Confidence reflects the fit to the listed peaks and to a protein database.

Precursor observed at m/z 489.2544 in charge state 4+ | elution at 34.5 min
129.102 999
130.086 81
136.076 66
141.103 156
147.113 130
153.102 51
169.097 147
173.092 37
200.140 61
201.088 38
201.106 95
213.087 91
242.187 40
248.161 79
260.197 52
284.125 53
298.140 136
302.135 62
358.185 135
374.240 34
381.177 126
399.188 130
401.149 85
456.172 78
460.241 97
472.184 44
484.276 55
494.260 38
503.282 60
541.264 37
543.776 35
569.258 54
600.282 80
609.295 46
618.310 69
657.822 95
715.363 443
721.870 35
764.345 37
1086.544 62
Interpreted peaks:
y1 147.113
y2 260.197
y3 374.240
y4 503.282
y5 618.310
y6 715.363
y6++ 358.185
y10 1086.544
y10++ 543.776
y11++ 609.295
y12++ 657.822
y13++ 721.870
b2 169.097
b3 298.140
b4 399.188
y1-H2O 129.102
y1-NH3 130.086
y2-H2O 242.187
b4-H2O 381.177
b5-H2O 494.260
a2 141.103
int(AE-CO) 173.092
int(AK) 200.140
int(AE) 201.088
int(PD) 213.087
int(AET-H2O) 284.125
int(AET) 302.135
int(PMGN[Deamidated]) 401.149
int(PDEN) 456.172
int(PMGN[Deamidated]A) 472.184
int(PDENL) 569.258
int(PMGN[Deamidated]AK) 600.282
Hits:
* PAETLKPMGN[Deamidated]AKPDENLK 0.99
Modified residues: deamidation on N10
Precursor mass error: +0.4 ppm
Intensity explained: 88%
Backbone bonds with an ion: 13 of 17
Species: Homo sapiens

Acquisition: This one is from Homo sapiens. Sample details: clinical group: histologically normal; time: adult; material: urinary bladder; extract: basic reversed-phase peptide fractionation; method: basic reversed-phase fractionation, LTQ Orbitrap Elite; fraction: 02. Digest: trypsin. How were the ions fragmented? By HCD.